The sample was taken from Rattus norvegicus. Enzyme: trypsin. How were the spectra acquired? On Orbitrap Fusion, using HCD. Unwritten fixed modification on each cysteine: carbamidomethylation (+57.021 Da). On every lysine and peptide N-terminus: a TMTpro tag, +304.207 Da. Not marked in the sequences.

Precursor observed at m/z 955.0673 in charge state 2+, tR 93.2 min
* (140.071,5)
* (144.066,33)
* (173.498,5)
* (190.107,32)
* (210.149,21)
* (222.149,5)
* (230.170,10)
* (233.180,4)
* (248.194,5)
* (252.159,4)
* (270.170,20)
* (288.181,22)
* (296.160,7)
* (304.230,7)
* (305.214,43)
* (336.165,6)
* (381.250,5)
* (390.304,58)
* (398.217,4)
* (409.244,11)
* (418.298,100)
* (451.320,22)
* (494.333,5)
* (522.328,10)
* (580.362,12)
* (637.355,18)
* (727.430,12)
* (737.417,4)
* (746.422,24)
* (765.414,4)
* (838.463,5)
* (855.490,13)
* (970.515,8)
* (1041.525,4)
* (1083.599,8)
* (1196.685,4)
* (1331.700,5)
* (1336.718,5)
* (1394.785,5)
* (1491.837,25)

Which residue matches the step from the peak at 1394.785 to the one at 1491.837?
The spacing comes out at 97.052. That corresponds to proline (P), residue mass 97.053.

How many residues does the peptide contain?
11 residues.

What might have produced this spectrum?
LPPTLLDQFEK
Posterior probability: 99%
Could also be: none in contention

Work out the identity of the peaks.
296.160: int(PPT)
305.214: cleaved tag
390.304: a1
409.244: int(PPTL)
418.298: b1
451.320: y1
522.328: int(PPTLL)
580.362: y2
637.355: int(PPTLLD)
727.430: y3
737.417: y10-H2O²⁺
746.422: y10²⁺
838.463: y4-NH3
855.490: y4
970.515: y5
1083.599: y6
1196.685: y7
1394.785: y9
1491.837: y10

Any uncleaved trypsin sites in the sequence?
No.

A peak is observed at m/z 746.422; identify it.
m/z 746.422 is assigned as y10²⁺, that is, the last 10 residues (PPTLLDQFEK), charge 2+.

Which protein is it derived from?
Discs, large (Drosophila) homolog-associated protein 3, isoform CRA_b (Dlgap3, A6ISC6), residues 118 to 128.

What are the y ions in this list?
y1, y2, y3, y4, y5, y6, y7, y9 and y10.